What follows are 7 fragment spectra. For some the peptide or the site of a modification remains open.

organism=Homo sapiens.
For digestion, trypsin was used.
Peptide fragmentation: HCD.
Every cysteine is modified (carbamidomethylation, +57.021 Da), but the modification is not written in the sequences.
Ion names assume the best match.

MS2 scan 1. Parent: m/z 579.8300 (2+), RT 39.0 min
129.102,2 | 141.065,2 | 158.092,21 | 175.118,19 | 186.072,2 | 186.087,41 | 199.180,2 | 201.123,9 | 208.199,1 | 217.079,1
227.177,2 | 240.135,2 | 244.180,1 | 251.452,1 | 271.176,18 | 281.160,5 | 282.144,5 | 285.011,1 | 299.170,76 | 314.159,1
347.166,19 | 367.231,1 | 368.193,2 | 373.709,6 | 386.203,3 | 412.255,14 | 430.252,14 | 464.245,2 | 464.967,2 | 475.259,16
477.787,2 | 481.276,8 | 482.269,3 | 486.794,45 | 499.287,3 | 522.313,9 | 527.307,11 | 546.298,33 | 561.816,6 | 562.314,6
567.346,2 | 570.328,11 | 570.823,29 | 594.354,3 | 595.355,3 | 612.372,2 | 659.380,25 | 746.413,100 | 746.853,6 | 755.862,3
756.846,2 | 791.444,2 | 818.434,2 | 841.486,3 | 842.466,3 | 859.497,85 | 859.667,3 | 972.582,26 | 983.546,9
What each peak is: 175.118: y1+ | 347.166: y3+ | 475.259: y4+ | 546.298: y5+ | 659.380: y6+ | 746.413: y7+ | 373.709: y7++ | 859.497: y8+ | 430.252: y8++ | 972.582: y9+ | 486.794: y9++ | 522.313: y10++ | 186.087: b2+ | 299.170: b3+ | 412.255: b4+ | 499.287: b5+ | 612.372: b6+ | 983.546: b10+ | 841.486: y8-H2O+ | 842.466: y8-NH3+ | 477.787: y9-H2O++ | 281.160: b3-H2O+ | 282.144: b3-NH3+ | 481.276: b5-H2O+ | 594.354: b6-H2O+ | 158.092: a2+ | 271.176: a3+ | 570.328: prec-H2O++ | 570.823: prec-NH3++ | 199.180: int LL-CO | 201.123: int LS | 227.177: int LL | 595.355: b6-H2O+ 13C
Peptide: NALLSLAKGDR as its M+1 isotope (prob. 90%)

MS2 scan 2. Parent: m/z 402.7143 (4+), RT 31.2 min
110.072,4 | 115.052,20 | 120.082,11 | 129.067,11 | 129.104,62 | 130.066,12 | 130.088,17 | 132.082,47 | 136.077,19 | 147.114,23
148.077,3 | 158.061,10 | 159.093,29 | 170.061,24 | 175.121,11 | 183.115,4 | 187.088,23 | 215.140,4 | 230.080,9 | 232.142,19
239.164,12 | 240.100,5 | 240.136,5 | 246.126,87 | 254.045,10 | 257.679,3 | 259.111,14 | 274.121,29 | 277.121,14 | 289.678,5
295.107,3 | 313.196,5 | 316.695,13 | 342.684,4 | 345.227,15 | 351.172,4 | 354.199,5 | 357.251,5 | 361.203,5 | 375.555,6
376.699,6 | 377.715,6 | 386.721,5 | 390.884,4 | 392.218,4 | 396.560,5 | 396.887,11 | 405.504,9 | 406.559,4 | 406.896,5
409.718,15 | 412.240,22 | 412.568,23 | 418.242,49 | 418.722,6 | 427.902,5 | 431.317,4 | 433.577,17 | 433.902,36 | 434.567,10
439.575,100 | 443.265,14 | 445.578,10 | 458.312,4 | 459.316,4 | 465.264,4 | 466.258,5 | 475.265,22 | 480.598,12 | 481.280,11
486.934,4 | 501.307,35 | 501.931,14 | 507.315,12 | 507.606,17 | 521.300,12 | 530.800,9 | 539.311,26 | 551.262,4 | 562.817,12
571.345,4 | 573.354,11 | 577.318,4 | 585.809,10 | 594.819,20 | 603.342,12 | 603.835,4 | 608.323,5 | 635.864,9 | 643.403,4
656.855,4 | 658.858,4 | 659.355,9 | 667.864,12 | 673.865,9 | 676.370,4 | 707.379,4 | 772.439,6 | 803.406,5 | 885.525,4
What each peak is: 147.114: y1+ | 431.317: y3+ | 289.678: y4++ | 354.199: y5++ | 418.722: y6++ | 475.265: y7++ | 539.311: y8++ | 603.342: y9++ | 667.864: y10++ | 445.578: y10+++ | 507.606: y11+++ | 274.121: b2+ | 129.104: y1-H2O+ | 130.088: y1-NH3+ | 257.679: y4-CH4SO++ | 772.439: y6-CH4SO+ | 386.721: y6-CH4SO++ | 409.718: y6-H2O++ | 885.525: y7-CH4SO+ | 443.265: y7-CH4SO++ | 466.258: y7-H2O++ | 507.315: y8-CH4SO++ | 530.800: y8-NH3++ | 571.345: y9-CH4SO++ | 635.864: y10-CH4SO++ | 658.858: y10-H2O++ | 659.355: y10-NH3++ | 246.126: a2+ | 159.093: imm. W
Peptide: SWEQKLEEM(ox)RKK (prob. 99%)

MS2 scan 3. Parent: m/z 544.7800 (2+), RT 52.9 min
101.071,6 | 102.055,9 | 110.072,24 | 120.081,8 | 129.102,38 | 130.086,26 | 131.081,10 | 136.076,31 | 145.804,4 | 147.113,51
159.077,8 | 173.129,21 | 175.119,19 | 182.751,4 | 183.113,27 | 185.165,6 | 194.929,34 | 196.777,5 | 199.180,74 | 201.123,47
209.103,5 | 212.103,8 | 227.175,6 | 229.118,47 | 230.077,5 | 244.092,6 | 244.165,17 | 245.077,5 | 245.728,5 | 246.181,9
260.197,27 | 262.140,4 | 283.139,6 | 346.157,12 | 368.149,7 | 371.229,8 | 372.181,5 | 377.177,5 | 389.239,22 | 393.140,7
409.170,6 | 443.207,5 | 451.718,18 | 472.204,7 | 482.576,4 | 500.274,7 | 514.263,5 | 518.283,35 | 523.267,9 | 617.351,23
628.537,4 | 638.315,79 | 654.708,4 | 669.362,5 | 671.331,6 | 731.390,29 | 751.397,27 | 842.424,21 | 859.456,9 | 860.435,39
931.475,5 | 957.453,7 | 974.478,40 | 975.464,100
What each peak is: 147.113: y1+ | 260.197: y2+ | 389.239: y3+ | 518.283: y4+ | 617.351: y5+ | 731.390: y6+ | 860.435: y7+ | 975.464: y8+ | 229.118: b2+ | 472.204: b4+ | 129.102: y1-H2O+ | 130.086: y1-NH3+ | 371.229: y3-H2O+ | 500.274: y4-H2O+ | 842.424: y7-H2O+ | 957.453: y8-H2O+ | 201.123: a2+ | 244.092: int Q(deam)N | 245.077: int DQ(deam) | 102.055: imm. E
Peptide: IDQ(deam)NVEELK (prob. 85%)

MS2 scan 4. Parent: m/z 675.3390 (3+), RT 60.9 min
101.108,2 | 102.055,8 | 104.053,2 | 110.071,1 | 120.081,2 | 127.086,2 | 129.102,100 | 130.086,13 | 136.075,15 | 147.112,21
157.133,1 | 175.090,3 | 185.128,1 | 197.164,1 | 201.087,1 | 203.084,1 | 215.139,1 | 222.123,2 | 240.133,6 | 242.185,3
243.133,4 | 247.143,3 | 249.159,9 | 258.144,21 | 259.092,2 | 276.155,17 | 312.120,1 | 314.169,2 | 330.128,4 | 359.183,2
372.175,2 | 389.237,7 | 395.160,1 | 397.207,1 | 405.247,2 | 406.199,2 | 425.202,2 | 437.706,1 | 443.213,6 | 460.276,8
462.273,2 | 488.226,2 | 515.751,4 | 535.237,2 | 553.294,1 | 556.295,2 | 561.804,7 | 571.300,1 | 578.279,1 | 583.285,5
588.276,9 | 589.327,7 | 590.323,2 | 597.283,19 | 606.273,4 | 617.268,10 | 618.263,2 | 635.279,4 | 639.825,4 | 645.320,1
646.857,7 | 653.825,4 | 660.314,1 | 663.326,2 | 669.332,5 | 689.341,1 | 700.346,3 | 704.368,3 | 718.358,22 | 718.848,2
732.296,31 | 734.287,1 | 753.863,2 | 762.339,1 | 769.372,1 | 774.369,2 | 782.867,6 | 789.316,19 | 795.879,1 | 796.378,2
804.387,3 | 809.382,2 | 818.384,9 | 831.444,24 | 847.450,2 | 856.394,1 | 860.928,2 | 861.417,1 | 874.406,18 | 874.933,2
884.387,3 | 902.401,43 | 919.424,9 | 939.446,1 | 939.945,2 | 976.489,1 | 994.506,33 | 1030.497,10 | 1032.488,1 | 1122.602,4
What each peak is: 147.112: y1+ | 276.155: y2+ | 389.237: y3+ | 460.276: y4+ | 718.358: y6+ | 831.444: y7+ | 994.506: y8+ | 1122.602: y9+ | 561.804: y9++ | 646.857: y11++ | 704.368: y12++ | 203.084: b2+ | 359.183: b3+ | 488.226: b4+ | 617.268: b5+ | 732.296: b6+ | 789.316: b7+ | 395.160: b7++ | 902.401: b8+ | 1030.497: b9+ | 515.751: b9++ | 597.283: b10++ | 653.825: b11++ | 782.867: b13++ | 818.384: b14++ | 874.933: b15++ | 939.446: b16++ | 129.102: y1-H2O+ | 130.086: y1-NH3+ | 258.144: y2-H2O+ | 700.346: y6-H2O+ | 976.489: y8-H2O+ | 553.294: y9-NH3++ | 884.387: b8-H2O+ | 588.276: b10-H2O++ | 809.382: b14-H2O++ | 175.090: a2+ | 874.406: a8+ | 669.332: prec-H2O+++ | 157.133: int AI-CO | 185.128: int AI | 201.087: int EA | 215.139: int IE-CO | 242.185: int LK | 243.133: int IE | 259.092: int EE | 312.120: int EEA-H2O | 314.169: int EAI | 330.128: int EEA | 372.175: int IEE | 405.247: int LKY | 406.199: int YIE | 443.213: int IEEA | 462.273: int GLKY | 535.237: int YIEE | 101.108: imm. K | 102.055: imm. E | 104.053: imm. M | 136.075: imm. Y | 939.945: b16++ 13C
Peptide: AMREEN(deam)GLKYIEEAIEK (prob. 99%)

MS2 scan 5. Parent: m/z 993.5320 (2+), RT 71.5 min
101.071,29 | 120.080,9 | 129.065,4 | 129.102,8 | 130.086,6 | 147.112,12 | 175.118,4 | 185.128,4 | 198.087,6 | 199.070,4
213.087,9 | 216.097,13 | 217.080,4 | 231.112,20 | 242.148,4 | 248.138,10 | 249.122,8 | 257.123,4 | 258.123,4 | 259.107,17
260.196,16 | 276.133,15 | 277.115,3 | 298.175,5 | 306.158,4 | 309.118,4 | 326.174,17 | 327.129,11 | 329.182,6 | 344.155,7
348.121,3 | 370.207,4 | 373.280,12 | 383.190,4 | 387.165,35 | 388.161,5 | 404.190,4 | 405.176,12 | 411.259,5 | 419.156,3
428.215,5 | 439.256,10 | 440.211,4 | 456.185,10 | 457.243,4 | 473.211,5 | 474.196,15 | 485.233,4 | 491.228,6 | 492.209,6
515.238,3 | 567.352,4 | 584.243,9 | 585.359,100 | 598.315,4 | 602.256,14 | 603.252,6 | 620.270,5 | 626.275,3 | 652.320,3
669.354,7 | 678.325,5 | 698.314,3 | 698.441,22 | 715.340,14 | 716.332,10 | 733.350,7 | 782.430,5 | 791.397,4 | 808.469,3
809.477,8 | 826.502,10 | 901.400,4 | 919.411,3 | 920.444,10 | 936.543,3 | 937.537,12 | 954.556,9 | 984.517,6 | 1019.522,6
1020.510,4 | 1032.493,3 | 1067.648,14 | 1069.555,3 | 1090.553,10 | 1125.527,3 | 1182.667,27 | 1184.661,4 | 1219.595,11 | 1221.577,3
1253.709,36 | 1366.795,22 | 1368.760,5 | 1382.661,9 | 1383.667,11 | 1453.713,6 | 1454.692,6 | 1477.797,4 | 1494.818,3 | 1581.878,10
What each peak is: 147.112: y1+ | 260.196: y2+ | 373.280: y3+ | 585.359: y5+ | 698.441: y6+ | 826.502: y7+ | 954.556: y8+ | 1067.648: y9+ | 1182.667: y10+ | 1253.709: y11+ | 1366.795: y12+ | 1581.878: y14+ | 277.115: b2+ | 405.176: b3+ | 492.209: b4+ | 620.270: b5+ | 733.350: b6+ | 919.411: b8+ | 1032.493: b9+ | 129.102: y1-H2O+ | 130.086: y1-NH3+ | 567.352: y5-H2O+ | 809.477: y7-NH3+ | 936.543: y8-H2O+ | 937.537: y8-NH3+ | 782.430: y14-H2O++ | 259.107: b2-H2O+ | 387.165: b3-H2O+ | 474.196: b4-H2O+ | 602.256: b5-H2O+ | 715.340: b6-H2O+ | 716.332: b6-NH3+ | 901.400: b8-H2O+ | 1383.667: b12-H2O+ | 249.122: a2+ | 984.517: prec-H2O++ | 185.128: int LA | 198.087: int QS-H2O | 213.087: int PD | 216.097: int QS | 242.148: int QL | 248.138: int FQ-CO | 257.123: int QQ | 276.133: int FQ | 329.182: int SQL | 344.155: int QSQ | 370.207: int LQQ | 428.215: int QLAD | 439.256: int LPDI | 485.233: int DLQQ | 101.071: imm. Q | 120.080: imm. F
Peptide: Q(deam)FQSQLADLQQLPDILK (prob. 75%); or QFQ(deam)SQLADLQQLPDILK (prob. 20%)
The site of the modification is ambiguous.

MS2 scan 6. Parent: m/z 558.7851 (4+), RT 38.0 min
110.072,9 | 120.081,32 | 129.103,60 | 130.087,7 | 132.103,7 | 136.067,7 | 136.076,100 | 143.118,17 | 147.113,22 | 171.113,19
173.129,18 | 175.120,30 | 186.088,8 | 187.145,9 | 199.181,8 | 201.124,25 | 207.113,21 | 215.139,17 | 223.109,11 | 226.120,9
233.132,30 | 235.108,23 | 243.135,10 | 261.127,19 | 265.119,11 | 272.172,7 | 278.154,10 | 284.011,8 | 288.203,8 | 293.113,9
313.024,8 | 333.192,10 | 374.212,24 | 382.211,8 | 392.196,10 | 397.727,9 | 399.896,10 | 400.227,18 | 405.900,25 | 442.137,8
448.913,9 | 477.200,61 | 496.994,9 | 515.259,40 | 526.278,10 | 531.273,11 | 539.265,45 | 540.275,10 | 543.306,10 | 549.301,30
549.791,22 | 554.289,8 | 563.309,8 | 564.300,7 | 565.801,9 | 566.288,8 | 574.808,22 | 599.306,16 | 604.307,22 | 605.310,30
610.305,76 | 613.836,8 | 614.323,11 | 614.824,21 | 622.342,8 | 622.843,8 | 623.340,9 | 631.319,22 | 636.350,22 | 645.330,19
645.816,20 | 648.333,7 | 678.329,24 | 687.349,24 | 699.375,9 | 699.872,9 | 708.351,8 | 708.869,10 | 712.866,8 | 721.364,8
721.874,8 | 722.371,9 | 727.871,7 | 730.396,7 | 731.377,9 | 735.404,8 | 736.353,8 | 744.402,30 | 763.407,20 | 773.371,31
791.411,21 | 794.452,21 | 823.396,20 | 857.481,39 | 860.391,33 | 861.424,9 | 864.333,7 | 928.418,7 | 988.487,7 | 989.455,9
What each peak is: 147.113: y1+ | 278.154: y2+ | 392.196: y3+ | 539.265: y4+ | 610.305: y5+ | 773.371: y6+ | 860.391: y7+ | 989.455: y8+ | 565.801: b10++ | 622.342: b11++ | 614.323: b16+++ | 129.103: y1-H2O+ | 130.087: y1-NH3+ | 261.127: y2-NH3+ | 613.836: b11-NH3++ | 721.364: b13-H2O++ | 721.874: b13-NH3++ | 554.289: prec-H2O++++ | 120.081: imm. F | 136.076: imm. Y | 622.843: b11++ 13C | 623.340: b11++ 13C2 | 722.371: b13-NH3++ 13C
Peptide: QRDKVSSKNSLESYAFNMK (prob. 99%)

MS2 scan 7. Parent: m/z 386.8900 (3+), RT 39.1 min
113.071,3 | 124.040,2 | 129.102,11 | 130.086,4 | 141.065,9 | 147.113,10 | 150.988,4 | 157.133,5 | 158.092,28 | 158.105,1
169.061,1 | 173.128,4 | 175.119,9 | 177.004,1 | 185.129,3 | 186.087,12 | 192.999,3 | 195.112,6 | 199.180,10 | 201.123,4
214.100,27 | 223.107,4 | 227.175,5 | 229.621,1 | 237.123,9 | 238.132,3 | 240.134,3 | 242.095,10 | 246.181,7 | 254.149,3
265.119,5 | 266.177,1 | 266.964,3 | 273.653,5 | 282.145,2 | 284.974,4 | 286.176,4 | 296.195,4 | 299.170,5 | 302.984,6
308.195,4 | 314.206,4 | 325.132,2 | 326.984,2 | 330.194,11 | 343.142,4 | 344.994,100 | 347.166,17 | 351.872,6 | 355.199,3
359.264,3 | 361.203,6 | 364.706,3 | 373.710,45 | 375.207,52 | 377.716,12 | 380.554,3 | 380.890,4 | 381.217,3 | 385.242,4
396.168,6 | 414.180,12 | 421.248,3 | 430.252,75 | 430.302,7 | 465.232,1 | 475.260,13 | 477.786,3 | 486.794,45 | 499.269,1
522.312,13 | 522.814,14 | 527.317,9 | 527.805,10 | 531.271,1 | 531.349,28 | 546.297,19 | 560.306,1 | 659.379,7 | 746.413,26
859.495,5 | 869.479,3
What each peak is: 175.119: y1+ | 347.166: y3+ | 475.260: y4+ | 238.132: y4++ | 546.297: y5+ | 273.653: y5++ | 659.379: y6+ | 330.194: y6++ | 746.413: y7+ | 373.710: y7++ | 859.495: y8+ | 430.252: y8++ | 486.794: y9++ | 522.312: y10++ | 186.087: b2+ | 299.170: b3+ | 229.621: y4-NH3++ | 364.706: y7-H2O++ | 421.248: y8-H2O++ | 477.786: y9-H2O++ | 169.061: b2-NH3+ | 282.145: b3-NH3+ | 158.092: a2+ | 380.554: prec-H2O+++ | 157.133: int AL-CO | 173.128: int LS-CO | 185.129: int AL | 199.180: int LL-CO | 201.123: int LS | 227.175: int LL | 296.195: int LLS-H2O | 314.206: int LLS | 385.242: int ALLS | 380.890: prec-H2O+++ 13C | 522.814: y10++ 13C
Peptide: NALLSLAKGDR as its M+1 isotope (prob. 90%)